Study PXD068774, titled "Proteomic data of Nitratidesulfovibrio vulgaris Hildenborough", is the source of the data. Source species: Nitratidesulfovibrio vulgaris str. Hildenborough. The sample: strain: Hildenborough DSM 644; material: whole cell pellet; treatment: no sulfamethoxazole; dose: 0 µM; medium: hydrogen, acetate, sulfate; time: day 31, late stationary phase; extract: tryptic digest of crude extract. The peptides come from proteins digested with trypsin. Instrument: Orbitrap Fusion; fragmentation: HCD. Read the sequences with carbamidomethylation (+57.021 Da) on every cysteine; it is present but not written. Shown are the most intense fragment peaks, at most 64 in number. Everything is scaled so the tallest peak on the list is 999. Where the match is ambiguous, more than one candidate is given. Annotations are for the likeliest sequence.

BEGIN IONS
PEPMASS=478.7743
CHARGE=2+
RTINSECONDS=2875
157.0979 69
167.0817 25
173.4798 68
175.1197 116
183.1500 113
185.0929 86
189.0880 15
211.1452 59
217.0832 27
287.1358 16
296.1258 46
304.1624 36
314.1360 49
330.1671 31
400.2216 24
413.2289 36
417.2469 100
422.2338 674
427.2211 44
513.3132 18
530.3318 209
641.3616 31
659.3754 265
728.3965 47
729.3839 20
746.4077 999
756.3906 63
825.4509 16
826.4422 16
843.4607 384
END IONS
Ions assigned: y1 +R at 175.1197, y2 +E at 304.1624, y3 +L at 417.2469, y4 +L at 530.3318, y5 +E at 659.3754, y6 +S at 746.4077, y7 +P at 843.4607, y7^2 at 422.2338, b2 +LP at 211.1452, b4 +SE at 427.2211, y2-NH3 at 287.1358, y3-NH3 at 400.2216, y5-H2O at 641.3616, y6-H2O at 728.3965, y6-NH3 at 729.3839, y7-H2O at 825.4509, y7-H2O^2 at 413.2289, a2 at 183.1500, internal PS-CO at 157.0979, internal PS-H2O at 167.0817, internal PS at 185.0929, internal SE-CO at 189.0880, internal SE at 217.0832, internal PSE-H2O at 296.1258, internal PSE at 314.1360, internal SEL at 330.1671
Best match: LPSELLER, secure, 99%
Chemical formula: C42H73N11O14 | Monoisotopic mass: 955.5338 Da | Source protein: GMP synthase [glutamine-hydrolyzing] (guaA, Q72D86) | Residues: 478-485 | Taxon: Nitratidesulfovibrio vulgaris | Neutral mass: 955.534 Da | Stretches of unproven order: none